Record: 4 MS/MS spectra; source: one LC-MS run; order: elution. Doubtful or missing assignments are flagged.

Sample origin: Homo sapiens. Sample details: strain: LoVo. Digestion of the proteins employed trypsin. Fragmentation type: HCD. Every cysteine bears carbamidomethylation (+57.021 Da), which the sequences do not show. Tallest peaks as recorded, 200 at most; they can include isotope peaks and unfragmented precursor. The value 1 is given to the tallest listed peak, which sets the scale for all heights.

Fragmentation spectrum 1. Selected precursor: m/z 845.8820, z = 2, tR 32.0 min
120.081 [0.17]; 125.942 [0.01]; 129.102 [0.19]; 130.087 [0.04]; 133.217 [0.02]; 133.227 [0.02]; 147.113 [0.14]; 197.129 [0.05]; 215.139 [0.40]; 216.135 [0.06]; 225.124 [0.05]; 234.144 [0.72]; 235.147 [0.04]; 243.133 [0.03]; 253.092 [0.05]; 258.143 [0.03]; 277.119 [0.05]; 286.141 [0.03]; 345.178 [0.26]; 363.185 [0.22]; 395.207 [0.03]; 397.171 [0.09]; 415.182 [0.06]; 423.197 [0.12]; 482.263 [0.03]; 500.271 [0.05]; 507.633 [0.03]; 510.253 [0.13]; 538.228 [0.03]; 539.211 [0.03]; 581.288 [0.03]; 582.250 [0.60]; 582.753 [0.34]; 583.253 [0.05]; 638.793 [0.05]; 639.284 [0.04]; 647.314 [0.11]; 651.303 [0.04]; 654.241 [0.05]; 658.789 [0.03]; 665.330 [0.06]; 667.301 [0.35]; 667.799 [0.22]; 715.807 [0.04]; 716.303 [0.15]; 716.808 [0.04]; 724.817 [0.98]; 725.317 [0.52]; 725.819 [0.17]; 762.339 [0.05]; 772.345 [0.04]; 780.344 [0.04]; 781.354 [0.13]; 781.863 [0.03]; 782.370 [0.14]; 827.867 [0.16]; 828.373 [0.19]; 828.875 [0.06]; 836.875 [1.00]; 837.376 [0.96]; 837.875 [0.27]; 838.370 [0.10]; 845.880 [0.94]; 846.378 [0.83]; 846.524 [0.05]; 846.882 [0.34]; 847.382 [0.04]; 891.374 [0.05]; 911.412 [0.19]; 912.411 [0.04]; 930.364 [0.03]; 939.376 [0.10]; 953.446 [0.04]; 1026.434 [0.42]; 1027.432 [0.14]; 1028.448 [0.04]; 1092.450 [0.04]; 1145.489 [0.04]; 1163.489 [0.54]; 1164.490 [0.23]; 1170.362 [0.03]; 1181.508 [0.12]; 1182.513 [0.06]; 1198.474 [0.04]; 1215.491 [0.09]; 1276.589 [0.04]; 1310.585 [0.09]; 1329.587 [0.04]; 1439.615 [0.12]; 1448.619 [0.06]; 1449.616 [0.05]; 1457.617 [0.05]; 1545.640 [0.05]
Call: EIN(+0.98)GIHDESNAFESK
Certainty: 99%
Not ruled out: nothing close
Calculated monoisotopic mass: 1689.7482 Da | Stretches of unproven order: S9-N10
Peak annotations:
m/z 120.08: imm. F
m/z 129.10: y1-H2O
m/z 130.09: y1-NH3
m/z 147.11: y1
m/z 215.14: a2
m/z 216.14: y2-H2O
m/z 225.12: b2-H2O
m/z 234.14: y2
m/z 235.15: y2 isotope
m/z 243.13: b2
m/z 253.09: int. HD
m/z 277.12: int. FE
m/z 286.14: int. IN(+0.98)G
m/z 345.18: y3-H2O
m/z 363.19: y3
m/z 397.17: b4-H2O
m/z 415.18: b4
m/z 423.20: int. N(+0.98)GIH
m/z 510.25: y4
m/z 581.29: y5
m/z 582.25: y10(2+)
m/z 582.75: y10(2+) isotope
m/z 583.25: y10(2+) 2nd isotope
m/z 638.79: y11(2+)
m/z 647.31: b6-H2O
m/z 658.79: y12-NH3(2+)
m/z 665.33: b6
m/z 667.30: y12(2+)
m/z 667.80: y12(2+) isotope
m/z 715.81: y13-H2O(2+)
m/z 716.30: y13-NH3(2+)
m/z 716.81: y13-NH3(2+) isotope
m/z 724.82: y13(2+)
m/z 725.32: y13(2+) isotope
m/z 725.82: y13(2+) 2nd isotope
m/z 762.34: b7-H2O
m/z 772.35: y14-H2O(2+)
m/z 780.34: b7
m/z 781.35: y14(2+)
m/z 782.37: y7
m/z 836.88: parent-H2O(2+)
m/z 837.38: parent-H2O(2+) isotope
m/z 837.88: parent-H2O(2+) 2nd isotope
m/z 838.37: parent-H2O(2+) 3rd isotope
m/z 845.88: parent(2+)
m/z 846.38: parent(2+) isotope
m/z 846.88: parent(2+) 2nd isotope
m/z 847.38: parent(2+) 3rd isotope
m/z 891.37: b8-H2O
m/z 911.41: y8
m/z 912.41: y8 isotope
m/z 1026.43: y9
m/z 1027.43: y9 isotope
m/z 1092.45: b10-H2O
m/z 1145.49: y10-H2O
m/z 1163.49: y10
m/z 1164.49: y10 isotope
m/z 1181.51: b11
m/z 1182.51: b11 isotope
m/z 1276.59: y11
m/z 1310.59: b12-H2O
m/z 1439.62: b13-H2O
m/z 1448.62: y13
m/z 1449.62: y13 isotope
m/z 1457.62: b13

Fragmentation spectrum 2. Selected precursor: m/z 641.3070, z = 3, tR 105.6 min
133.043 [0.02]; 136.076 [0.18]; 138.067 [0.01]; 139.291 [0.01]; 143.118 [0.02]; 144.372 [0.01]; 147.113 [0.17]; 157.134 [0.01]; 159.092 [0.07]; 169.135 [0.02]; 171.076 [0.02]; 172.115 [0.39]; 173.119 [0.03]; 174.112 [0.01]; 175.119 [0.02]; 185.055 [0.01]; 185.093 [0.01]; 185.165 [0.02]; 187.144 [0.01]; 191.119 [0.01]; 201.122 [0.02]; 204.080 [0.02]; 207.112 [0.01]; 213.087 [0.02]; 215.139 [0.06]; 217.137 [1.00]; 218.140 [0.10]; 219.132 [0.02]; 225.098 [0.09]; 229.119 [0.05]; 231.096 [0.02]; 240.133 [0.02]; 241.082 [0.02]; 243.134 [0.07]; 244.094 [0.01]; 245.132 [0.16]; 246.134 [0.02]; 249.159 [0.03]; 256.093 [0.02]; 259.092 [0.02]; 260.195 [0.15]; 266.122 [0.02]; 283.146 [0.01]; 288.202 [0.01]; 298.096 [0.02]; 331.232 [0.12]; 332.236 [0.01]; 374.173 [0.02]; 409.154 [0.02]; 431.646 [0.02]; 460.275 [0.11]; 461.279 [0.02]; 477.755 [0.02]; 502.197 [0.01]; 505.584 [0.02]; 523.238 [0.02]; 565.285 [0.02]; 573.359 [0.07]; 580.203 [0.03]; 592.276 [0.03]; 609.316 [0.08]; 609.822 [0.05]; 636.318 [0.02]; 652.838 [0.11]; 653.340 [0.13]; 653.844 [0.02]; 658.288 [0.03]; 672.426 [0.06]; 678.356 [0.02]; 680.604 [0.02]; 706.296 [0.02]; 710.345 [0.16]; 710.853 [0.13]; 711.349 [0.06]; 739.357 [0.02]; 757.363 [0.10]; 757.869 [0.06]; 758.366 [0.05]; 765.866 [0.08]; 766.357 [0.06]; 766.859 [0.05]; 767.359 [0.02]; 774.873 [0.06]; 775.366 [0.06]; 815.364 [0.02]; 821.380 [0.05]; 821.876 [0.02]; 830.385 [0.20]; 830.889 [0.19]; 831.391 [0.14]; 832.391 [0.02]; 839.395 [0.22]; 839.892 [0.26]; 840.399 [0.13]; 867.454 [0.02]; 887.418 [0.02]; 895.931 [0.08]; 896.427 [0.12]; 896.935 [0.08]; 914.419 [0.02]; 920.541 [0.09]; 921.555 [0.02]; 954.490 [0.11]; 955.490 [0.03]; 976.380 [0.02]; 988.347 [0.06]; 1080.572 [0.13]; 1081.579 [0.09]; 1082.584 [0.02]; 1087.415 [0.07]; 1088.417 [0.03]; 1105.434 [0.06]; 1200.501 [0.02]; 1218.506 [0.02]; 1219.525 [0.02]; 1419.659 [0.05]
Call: MIEEN(+0.98)SHCTFVIEALK
Certainty: 99%
Not ruled out: nothing close
Calculated monoisotopic mass: 1920.8961 Da | Stretches of unproven order: T9-F10
Peak annotations:
m/z 133.04: imm. C(cam)
m/z 147.11: y1
m/z 215.14: int. IE-CO
m/z 217.14: a2
m/z 218.14: a2 isotope
m/z 225.10: int. SH
m/z 231.10: int. EE-CO
m/z 241.08: int. EE-H2O
m/z 243.13: int. IE
m/z 245.13: b2
m/z 246.13: b2 isotope
m/z 259.09: int. EE
m/z 260.20: y2
m/z 298.10: int. HC
m/z 331.23: y3
m/z 332.24: y3 isotope
m/z 374.17: b3
m/z 409.15: int. CTF
m/z 460.28: y4
m/z 461.28: y4 isotope
m/z 573.36: y5
m/z 609.32: y10(2+)
m/z 609.82: y10(2+) isotope
m/z 652.84: y11(2+)
m/z 653.34: y11(2+) isotope
m/z 653.84: y11(2+) 2nd isotope
m/z 672.43: y6
m/z 710.35: y12(2+)
m/z 710.85: y12(2+) isotope
m/z 711.35: y12(2+) 2nd isotope
m/z 765.87: y13-H2O(2+)
m/z 766.36: y13-NH3(2+)
m/z 766.86: y13-NH3(2+) isotope
m/z 767.36: y13-NH3(2+) 2nd isotope
m/z 774.87: y13(2+)
m/z 830.39: y14-H2O(2+)
m/z 830.89: y14-H2O(2+) isotope
m/z 831.39: y14-H2O(2+) 2nd isotope
m/z 839.40: y14(2+)
m/z 839.89: y14(2+) isotope
m/z 840.40: y14(2+) 2nd isotope
m/z 887.42: y15-NH3(2+)
m/z 895.93: y15(2+)
m/z 896.43: y15(2+) isotope
m/z 896.94: y15(2+) 2nd isotope
m/z 920.54: y8
m/z 1080.57: y9
m/z 1081.58: y9 isotope
m/z 1082.58: y9 2nd isotope

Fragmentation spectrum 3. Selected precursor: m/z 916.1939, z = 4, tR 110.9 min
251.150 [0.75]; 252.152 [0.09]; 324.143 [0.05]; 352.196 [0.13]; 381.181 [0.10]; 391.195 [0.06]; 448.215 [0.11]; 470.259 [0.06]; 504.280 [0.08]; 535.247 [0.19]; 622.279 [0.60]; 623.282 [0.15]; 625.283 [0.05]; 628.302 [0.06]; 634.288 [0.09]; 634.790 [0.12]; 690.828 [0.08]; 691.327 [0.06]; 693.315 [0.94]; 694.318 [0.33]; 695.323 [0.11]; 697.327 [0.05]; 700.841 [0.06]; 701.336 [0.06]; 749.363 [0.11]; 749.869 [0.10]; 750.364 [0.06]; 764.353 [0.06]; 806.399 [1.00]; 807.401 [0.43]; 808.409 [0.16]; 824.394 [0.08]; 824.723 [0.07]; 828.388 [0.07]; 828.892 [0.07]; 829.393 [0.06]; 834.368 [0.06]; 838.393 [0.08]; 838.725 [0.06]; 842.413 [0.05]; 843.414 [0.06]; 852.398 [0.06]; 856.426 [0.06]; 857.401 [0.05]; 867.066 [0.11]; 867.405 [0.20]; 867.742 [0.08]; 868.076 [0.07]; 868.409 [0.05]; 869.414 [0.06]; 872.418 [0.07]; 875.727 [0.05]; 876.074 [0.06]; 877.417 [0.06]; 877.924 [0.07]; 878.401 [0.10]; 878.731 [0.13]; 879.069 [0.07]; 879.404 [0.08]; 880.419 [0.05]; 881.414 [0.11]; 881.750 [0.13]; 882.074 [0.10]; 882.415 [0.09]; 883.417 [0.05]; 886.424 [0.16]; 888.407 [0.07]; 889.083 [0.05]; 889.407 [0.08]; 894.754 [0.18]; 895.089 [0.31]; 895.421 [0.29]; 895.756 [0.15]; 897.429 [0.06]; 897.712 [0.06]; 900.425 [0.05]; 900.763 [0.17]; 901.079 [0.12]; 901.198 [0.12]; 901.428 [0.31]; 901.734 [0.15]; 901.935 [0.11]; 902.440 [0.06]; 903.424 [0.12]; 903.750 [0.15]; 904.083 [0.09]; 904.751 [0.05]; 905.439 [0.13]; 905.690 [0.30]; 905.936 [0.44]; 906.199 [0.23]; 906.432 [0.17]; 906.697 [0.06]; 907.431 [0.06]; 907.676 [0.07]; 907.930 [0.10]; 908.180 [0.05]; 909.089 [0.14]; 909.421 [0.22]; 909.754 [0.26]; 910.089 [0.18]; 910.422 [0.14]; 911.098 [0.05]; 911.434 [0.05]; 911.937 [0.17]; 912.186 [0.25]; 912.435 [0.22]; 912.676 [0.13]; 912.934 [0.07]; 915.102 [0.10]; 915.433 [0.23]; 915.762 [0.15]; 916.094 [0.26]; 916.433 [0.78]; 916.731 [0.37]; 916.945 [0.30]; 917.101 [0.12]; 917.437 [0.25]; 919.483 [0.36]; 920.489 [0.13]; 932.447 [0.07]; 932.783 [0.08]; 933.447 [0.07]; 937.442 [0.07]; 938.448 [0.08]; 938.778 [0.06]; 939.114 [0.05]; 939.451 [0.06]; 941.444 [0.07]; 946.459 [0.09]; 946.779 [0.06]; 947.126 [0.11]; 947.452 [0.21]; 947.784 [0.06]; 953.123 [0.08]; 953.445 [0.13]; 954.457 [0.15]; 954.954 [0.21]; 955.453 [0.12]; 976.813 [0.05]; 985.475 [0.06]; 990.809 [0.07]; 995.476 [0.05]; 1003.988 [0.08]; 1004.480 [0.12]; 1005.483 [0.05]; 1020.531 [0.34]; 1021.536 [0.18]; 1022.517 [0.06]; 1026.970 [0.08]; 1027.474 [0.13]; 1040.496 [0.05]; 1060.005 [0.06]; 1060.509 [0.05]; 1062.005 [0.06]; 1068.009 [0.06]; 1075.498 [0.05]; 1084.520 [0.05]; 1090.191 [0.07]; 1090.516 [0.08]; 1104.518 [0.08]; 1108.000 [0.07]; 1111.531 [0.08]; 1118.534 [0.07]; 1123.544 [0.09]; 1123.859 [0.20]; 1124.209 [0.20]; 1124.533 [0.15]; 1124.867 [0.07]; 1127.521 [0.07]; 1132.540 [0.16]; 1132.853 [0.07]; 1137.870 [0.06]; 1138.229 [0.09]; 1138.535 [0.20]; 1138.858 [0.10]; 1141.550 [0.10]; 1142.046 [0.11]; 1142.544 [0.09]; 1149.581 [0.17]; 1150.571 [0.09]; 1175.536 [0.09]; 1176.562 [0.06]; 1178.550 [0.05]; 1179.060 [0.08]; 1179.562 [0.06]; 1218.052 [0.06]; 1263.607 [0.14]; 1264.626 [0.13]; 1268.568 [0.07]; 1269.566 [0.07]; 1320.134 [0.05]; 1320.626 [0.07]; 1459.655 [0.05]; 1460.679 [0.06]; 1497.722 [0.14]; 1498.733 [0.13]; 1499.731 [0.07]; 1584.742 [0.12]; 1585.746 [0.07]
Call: LHTFESHK(+43.01)DEIFQVHWSPHNETILASSGTDR
Certainty: 70%
Not ruled out: (+43.01)-LHTFESHKDEIFQVHWSPHNETILASSGTDR (confidence 30%)
Localization is not certain.
Peak annotations (top candidate):
m/z 251.15: b2
m/z 252.15: b2 isotope
m/z 324.14: int. HW
m/z 352.20: b3
m/z 391.20: y3
m/z 448.22: y4
m/z 535.25: y5
m/z 622.28: y6
m/z 623.28: y6 isotope
m/z 625.28: b10-H2O(2+)
m/z 628.30: b5
m/z 634.29: b10(2+)
m/z 634.79: b10(2+) isotope
m/z 690.83: b11(2+)
m/z 691.33: b11(2+) isotope
m/z 693.32: y7
m/z 694.32: y7 isotope
m/z 695.32: y7 2nd isotope
m/z 697.33: b6-H2O
m/z 700.84: y13(2+)
m/z 701.34: y13(2+) isotope
m/z 749.36: y14(2+)
m/z 749.87: y14(2+) isotope
m/z 750.36: y14(2+) 2nd isotope
m/z 764.35: b12(2+)
m/z 806.40: y8
m/z 807.40: y8 isotope
m/z 808.41: y8 2nd isotope
m/z 828.39: b13(2+)
m/z 828.89: b13(2+) isotope
m/z 829.39: b13(2+) 2nd isotope
m/z 838.39: b20(3+)
m/z 838.73: b20(3+) isotope
m/z 852.40: b7
m/z 869.41: b14-NH3(2+)
m/z 877.42: y16-NH3(2+)
m/z 877.92: y16-NH3(2+) isotope
m/z 880.42: y23(3+)
m/z 881.41: b21(3+)
m/z 881.75: b21(3+) isotope
m/z 911.94: parent-NH3(4+)
m/z 912.19: parent-NH3(4+) isotope
m/z 912.44: parent-NH3(4+) 2nd isotope
m/z 919.48: y9
m/z 920.49: y9 isotope
m/z 937.44: y24(3+)
m/z 946.46: b15(2+)
m/z 954.46: y17(2+)
m/z 954.95: y17(2+) isotope
m/z 955.45: y17(2+) 2nd isotope
m/z 995.48: y18-NH3(2+)
m/z 1003.99: y18(2+)
m/z 1020.53: y10
m/z 1021.54: y10 isotope
m/z 1068.01: y19(2+)
m/z 1132.54: y11-NH3
m/z 1137.87: y29(3+)
m/z 1138.54: b9
m/z 1141.55: y20(2+)
m/z 1142.05: y20(2+) isotope
m/z 1142.54: y20(2+) 2nd isotope
m/z 1149.58: y11
m/z 1263.61: y12
m/z 1320.13: y23(2+)
m/z 1320.63: y23(2+) isotope
m/z 1497.72: y14
m/z 1498.73: y14 isotope
m/z 1499.73: y14 2nd isotope
m/z 1584.74: y15
m/z 1585.75: y15 isotope

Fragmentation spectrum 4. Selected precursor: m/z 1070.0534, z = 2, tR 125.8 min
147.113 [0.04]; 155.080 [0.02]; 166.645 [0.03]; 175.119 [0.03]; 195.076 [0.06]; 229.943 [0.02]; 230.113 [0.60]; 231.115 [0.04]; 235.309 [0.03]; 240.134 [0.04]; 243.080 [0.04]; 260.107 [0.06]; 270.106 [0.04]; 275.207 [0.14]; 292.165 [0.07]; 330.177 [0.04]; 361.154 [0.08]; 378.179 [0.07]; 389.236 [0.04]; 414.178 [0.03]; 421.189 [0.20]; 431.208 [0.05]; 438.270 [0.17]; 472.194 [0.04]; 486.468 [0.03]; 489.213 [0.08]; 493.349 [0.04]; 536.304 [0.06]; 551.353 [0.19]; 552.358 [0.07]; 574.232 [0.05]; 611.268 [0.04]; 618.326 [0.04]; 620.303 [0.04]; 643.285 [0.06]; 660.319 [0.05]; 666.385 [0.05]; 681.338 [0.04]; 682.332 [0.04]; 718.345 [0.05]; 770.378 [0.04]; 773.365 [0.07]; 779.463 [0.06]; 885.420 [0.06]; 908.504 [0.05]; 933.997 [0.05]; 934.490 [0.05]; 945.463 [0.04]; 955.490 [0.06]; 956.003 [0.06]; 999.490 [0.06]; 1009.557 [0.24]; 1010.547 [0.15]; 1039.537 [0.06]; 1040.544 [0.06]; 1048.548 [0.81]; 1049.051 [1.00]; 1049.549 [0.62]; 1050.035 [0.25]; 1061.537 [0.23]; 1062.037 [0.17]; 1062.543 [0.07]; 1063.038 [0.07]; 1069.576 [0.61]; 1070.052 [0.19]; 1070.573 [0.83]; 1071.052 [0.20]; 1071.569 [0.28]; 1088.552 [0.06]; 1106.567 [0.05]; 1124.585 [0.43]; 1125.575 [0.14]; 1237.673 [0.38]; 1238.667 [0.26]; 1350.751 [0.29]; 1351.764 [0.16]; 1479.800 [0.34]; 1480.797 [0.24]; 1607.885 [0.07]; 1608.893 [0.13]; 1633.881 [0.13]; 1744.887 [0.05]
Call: TQMQK(+43.01)ELLDTELDLYKK
Certainty: 95%
Not ruled out: nothing close
Calculated monoisotopic mass: 2138.0929 Da | Stretches of unproven order: T1-Q2
Peak annotations:
m/z 147.11: y1
m/z 230.11: b2
m/z 231.12: b2 isotope
m/z 260.11: int. QM
m/z 275.21: y2
m/z 292.17: int. YK
m/z 361.15: b3
m/z 431.21: int. MQK(+43.01)
m/z 438.27: y3
m/z 472.19: b4-NH3
m/z 489.21: b4
m/z 551.35: y4
m/z 552.36: y4 isotope
m/z 643.29: b5-NH3
m/z 660.32: b5
m/z 666.39: y5
m/z 779.46: y6
m/z 885.42: b7-NH3
m/z 908.50: y7
m/z 955.49: y15(2+)
m/z 1009.56: y8
m/z 1061.54: parent-NH3(2+)
m/z 1062.04: parent-NH3(2+) isotope
m/z 1062.54: parent-NH3(2+) 2nd isotope
m/z 1063.04: parent-NH3(2+) 3rd isotope
m/z 1070.05: parent(2+)
m/z 1106.57: y9-H2O
m/z 1124.59: y9
m/z 1237.67: y10
m/z 1238.67: y10 isotope
m/z 1350.75: y11
m/z 1351.76: y11 isotope
m/z 1479.80: y12
m/z 1480.80: y12 isotope
m/z 1633.88: y13-NH3